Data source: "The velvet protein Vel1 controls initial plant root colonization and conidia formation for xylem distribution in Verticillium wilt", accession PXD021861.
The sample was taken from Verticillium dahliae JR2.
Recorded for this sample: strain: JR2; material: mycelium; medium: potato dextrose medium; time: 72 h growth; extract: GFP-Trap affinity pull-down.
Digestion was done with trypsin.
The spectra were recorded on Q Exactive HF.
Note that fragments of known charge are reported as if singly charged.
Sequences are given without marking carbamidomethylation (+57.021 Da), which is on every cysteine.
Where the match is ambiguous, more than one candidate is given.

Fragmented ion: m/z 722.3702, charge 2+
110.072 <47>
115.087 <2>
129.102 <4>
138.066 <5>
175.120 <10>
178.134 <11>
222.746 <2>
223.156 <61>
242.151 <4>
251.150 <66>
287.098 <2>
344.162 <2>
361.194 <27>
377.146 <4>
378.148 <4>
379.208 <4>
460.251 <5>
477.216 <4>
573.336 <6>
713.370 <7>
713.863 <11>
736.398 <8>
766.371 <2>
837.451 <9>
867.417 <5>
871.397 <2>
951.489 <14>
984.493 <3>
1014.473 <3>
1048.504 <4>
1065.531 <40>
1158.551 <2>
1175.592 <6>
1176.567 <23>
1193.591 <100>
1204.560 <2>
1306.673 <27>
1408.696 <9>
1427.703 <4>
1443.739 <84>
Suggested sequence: HLQNNTYLVGER, confident, 99%
Mods: none | Matched intensity: 89% | Bonds covered: 9 of 11 | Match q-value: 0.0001 | Protein match: Elongation factor 1-gamma (BJF96_g5925, A0A2J8CL00) | Precursor neutral mass: 1442.726 Da
Peak labels: 110.072 imm H, 175.120 y1, 223.156 a2, 242.151 int LQ, 251.150 b2, 361.194 b3-H2O, 379.208 b3, 460.251 y4, 573.336 y5, 713.370 prec-H2O 2+, 713.863 prec-NH3 2+, 736.398 y6, 837.451 y7, 871.397 b7, 951.489 y8, 984.493 b8, 1048.504 y9-NH3, 1065.531 y9, 1176.567 y10-NH3, 1193.591 y10, 1306.673 y11, 1443.739 prec